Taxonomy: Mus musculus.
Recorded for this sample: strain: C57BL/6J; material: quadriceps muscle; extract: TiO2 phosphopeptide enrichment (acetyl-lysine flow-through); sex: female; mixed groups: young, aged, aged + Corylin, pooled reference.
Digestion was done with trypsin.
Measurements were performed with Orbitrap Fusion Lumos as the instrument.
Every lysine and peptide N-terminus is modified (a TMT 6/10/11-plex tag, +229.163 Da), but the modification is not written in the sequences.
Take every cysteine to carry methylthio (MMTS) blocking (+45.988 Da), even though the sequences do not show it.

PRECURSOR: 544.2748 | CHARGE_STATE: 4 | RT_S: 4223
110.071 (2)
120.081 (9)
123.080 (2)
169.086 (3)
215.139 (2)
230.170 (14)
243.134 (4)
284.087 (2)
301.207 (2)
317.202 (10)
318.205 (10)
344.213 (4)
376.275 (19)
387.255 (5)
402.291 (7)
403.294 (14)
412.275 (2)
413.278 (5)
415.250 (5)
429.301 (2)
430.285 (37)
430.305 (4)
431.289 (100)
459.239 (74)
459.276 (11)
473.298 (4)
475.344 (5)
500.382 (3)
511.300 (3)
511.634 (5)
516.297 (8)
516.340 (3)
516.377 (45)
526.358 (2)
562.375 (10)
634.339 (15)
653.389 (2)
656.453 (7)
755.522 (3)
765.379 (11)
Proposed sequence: AAFDMFDADGGGDISVK
Confidence: 0.90
Mods: only the fixed ones | Elemental formula: C90[13C]8H150N20[15N]2O31S | Calculated monoisotopic mass: 2173.0767 Da | Mass error: -3.0 ppm | Backbone bonds with an ion: 6 of 16 | Source protein: Troponin C, skeletal muscle (Tnnc2, P20801) | Residues: 22-38 | Observed mass: 2173.070 Da | Order not shown by the fragments: A2-D4, F6-I14
What each peak is: y1 = 376.275, b4 = 634.339, whole tag = 230.170, b5 = 765.379, y3 = 562.375, imm. F = 120.081, y2 = 475.344, y6-H2O 2+ = 415.250, b1 = 301.207